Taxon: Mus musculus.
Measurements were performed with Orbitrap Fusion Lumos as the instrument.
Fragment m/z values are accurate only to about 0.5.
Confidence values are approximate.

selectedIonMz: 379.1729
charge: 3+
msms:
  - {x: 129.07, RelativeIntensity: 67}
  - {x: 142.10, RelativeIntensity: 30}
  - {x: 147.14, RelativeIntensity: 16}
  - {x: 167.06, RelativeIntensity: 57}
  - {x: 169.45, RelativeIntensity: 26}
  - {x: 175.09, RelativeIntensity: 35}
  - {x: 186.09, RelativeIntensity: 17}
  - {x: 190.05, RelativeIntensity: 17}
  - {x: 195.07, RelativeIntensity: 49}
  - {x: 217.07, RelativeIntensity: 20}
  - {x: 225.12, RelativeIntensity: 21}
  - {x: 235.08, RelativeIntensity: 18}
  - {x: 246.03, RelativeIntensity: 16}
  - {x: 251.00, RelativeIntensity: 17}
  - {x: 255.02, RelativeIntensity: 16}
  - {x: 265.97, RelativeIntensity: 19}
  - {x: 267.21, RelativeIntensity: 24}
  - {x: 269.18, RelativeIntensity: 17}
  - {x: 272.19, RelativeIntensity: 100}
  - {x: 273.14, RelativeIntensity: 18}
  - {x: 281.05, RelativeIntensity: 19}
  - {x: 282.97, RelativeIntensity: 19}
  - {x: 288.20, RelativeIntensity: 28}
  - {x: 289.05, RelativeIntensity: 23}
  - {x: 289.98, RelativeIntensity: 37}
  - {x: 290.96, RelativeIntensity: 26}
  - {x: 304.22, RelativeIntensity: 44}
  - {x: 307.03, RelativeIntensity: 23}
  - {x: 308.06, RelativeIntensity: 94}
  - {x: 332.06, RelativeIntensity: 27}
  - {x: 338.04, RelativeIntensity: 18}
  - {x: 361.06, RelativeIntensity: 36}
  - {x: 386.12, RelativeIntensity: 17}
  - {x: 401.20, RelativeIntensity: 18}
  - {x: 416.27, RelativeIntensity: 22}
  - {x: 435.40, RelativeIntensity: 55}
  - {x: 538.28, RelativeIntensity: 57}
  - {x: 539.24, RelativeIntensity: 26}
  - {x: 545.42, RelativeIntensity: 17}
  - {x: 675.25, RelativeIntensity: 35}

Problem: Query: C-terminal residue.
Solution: Arginine (R).

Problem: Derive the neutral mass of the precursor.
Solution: 1134.497 Da, from (m/z − 1.00728) × 3.

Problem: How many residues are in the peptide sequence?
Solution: The peptide has 9 residues.

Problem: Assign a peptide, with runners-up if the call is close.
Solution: VPS(ph)PHHEPR
Probability correct: 90%
Runners-up: VS(ph)PPHHEPR (5%)

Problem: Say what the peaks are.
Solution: 272.19: y2+, 538.28: y4+, 175.09: y1+, 675.25: y5+, 539.24: y4+ M+1, 338.04: y5++, 401.20: y3+, 246.03: b6+++

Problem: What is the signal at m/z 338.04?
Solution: The ion y5++ gives the peak at m/z 338.04; it corresponds to the last 5 residues (HHEPR), charge 2+.

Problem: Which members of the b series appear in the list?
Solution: b6.